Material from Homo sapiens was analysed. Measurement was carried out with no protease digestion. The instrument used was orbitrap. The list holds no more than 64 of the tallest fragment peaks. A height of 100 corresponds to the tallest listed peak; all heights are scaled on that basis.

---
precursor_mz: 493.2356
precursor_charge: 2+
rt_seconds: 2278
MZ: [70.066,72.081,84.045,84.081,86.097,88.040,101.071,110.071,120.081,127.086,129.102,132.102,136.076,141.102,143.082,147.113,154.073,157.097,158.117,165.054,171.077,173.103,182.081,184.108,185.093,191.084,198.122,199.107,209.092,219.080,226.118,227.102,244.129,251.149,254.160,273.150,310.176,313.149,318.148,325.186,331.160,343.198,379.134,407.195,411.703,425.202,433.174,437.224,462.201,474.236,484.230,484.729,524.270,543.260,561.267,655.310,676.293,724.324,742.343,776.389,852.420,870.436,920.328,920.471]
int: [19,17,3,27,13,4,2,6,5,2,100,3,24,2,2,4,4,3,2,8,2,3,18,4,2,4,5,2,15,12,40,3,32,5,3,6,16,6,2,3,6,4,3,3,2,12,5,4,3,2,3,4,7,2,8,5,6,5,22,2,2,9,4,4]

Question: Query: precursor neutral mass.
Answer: 984.457 Da [(m/z − 1.00728) × 2].

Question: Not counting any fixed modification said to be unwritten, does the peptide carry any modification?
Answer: Modifications to report: none.

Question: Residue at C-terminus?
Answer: Tyrosine, written Y.

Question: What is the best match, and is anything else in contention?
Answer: DKSMVDKY
Confidence: 0.99
Lower-ranked matches: none found

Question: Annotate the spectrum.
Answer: 72.08 imm V; 84.08 imm K-NH3; 88.04 a1; 136.08 imm Y; 182.08 y1; 191.08 internal SM-CO; 219.08 internal SM; 226.12 b2-H2O; 227.10 b2-NH3; 244.13 b2; 310.18 y2; 313.15 b3-H2O; 318.15 internal SMV; 331.16 b3; 343.20 internal VDK; 407.20 y3-H2O; 425.20 y3; 433.17 internal SMVD; 462.20 b4; 474.24 internal MVDK; 484.23 prec-H2O^2; 524.27 y4; 543.26 b5-H2O; 561.27 b5; 655.31 y5; 676.29 b6; 724.32 y6-H2O; 742.34 y6; 852.42 y7-H2O; 870.44 y7

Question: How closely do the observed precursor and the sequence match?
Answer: The computed m/z is 493.2366; the error is therefore -2.0 ppm.

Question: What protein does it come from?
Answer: Proteasome adapter and scaffold protein ECM29 (ECPAS, Q5VYK3), residues 1152 to 1159.

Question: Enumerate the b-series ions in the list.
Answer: b2, b3, b4, b5 and b6.